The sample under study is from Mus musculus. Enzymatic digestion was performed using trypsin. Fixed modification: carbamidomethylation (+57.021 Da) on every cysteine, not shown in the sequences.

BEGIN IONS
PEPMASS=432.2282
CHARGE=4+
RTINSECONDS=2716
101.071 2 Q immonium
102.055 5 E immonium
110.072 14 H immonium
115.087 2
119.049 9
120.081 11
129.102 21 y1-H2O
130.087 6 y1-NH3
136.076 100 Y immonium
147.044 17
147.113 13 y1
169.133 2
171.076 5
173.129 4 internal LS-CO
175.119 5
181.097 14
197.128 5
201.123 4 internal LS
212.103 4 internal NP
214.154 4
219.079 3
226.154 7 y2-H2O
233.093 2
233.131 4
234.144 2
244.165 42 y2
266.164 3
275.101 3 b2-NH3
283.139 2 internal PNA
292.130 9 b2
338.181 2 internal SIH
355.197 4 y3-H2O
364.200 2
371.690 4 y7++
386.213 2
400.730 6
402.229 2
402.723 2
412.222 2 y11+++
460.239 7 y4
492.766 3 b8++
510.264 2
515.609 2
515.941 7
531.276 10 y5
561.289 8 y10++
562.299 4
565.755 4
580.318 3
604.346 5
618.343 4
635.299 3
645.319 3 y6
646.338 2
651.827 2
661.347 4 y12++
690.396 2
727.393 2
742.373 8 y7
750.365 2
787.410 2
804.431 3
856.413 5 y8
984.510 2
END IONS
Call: YQLSIHKNPNASEPK [0.99]
Elemental formula: C76H120N22O24
Precursor mass error: -0.5 ppm
Explained intensity: 66%
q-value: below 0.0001
Measured neutral mass: 1724.884 Da
Order not shown by the fragments: Y1-Q2, H6-K7, S12-E13